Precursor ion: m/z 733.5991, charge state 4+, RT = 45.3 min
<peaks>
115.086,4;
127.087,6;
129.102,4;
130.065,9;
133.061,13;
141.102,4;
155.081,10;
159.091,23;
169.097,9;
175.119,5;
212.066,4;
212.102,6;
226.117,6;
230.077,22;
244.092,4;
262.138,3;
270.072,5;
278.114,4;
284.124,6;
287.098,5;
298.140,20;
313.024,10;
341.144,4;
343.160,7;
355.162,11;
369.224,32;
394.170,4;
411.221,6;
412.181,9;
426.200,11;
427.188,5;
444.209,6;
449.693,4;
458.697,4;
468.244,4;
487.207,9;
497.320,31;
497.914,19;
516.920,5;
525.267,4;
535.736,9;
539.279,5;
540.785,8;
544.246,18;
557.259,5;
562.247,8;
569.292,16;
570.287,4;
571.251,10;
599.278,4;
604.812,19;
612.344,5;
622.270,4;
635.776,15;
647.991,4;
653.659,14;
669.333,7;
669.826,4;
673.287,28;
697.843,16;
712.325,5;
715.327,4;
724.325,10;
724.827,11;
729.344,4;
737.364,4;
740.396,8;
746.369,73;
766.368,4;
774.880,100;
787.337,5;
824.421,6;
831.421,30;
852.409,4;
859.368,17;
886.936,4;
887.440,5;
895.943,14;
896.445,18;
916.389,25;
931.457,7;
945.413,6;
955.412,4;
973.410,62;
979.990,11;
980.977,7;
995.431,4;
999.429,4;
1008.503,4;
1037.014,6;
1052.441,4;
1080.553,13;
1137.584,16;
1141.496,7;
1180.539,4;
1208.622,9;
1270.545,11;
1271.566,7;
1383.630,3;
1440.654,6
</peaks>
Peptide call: RQGSDEWGGPAELGPGEAGPGWQDKPPR
Probability correct: 99%
Formula: C127H187N39O42 | Calculated mass: 2930.3696 Da | Share of listed intensity explained: 80% | Source protein: Protein Smaug homolog 2 (SAMD4B, Q5PRF9) | Position in protein: 169-196 | Taxon: Homo sapiens | Observed mass: 2930.367 Da
Interpreted peaks:
175.12 y1
369.22 y3
497.32 y4
612.34 y5
740.40 y6
1080.55 y9
540.79 y9++
1137.58 y10
569.29 y10++
1208.62 y11
604.81 y11++
669.33 y12++
697.84 y13++
746.37 y14++
497.91 y14+++
774.88 y15++
516.92 y15+++
831.42 y16++
895.94 y17++
931.46 y18++
979.99 y19++
653.66 y19+++
1008.50 y20++
1037.01 y21++
544.25 b5
673.29 b6
859.37 b7
916.39 b8
458.70 b8++
973.41 b9
487.21 b9++
535.74 b10++
1141.50 b11
571.25 b11++
1270.55 b12
635.78 b12++
1383.63 b13
1440.65 b14
737.36 y14-H2O++
766.37 y15-NH3++
886.94 y17-H2O++
887.44 y17-NH3++
449.69 b8-H2O++
955.41 b9-H2O
1052.44 b10-H2O
562.25 b11-H2O++
712.33 b14-NH3++
945.41 a9
729.34 p-NH3++++
127.09 int. GP-CO
141.10 int. PA-CO
155.08 int. GP
169.10 int. PA
212.10 int. GGP
226.12 int. GPA
244.09 int. QD
284.12 int. PGE
298.14 int. PAE
341.14 int. GPGE
355.16 int. GPAE
411.22 int. PAEL
412.18 int. PGEAG
468.24 int. PAELG
159.09 imm. W
896.45 y17++ 13C

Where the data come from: Sample organism: Homo sapiens. Ion dissociation was performed by HCD.